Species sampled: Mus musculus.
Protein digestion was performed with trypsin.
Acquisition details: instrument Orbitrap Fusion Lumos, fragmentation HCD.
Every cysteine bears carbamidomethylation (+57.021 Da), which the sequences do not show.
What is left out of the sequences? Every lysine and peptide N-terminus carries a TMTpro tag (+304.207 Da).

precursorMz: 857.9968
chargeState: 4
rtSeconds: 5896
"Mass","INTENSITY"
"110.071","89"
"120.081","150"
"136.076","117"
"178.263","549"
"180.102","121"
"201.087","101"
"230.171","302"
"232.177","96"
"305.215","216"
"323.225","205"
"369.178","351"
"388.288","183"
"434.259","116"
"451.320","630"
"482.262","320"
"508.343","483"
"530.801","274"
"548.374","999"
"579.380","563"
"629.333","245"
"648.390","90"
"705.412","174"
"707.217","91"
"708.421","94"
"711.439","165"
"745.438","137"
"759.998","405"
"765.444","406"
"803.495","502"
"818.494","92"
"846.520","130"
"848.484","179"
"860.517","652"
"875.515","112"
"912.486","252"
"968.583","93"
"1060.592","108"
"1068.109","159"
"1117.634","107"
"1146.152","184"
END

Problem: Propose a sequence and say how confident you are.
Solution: ELTGLGNALKNPFGNVGLLM[+15.9949]GEAGK
Certainty: fairly confident

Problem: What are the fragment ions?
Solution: y1 (451.320) | y2 (508.343) | y3 (579.380) | y4 (708.421) | y5 (765.444) | y6 (912.486) | b1 (434.259) | b3 (648.390) | b4 (705.412) | b5 (818.494) | b6 (875.515) | b8 (1060.592) | b10++ (803.495) | b11++ (860.517) | b15++ (1068.109) | b16++ (1117.634) | b17++ (1146.152) | y6-CH4SO (848.484) | internal EA (201.087) | imm(F) (120.081) | intact tag (305.215)

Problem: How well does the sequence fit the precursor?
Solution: The error is +7.6 ppm relative to the theoretical m/z of 857.9903.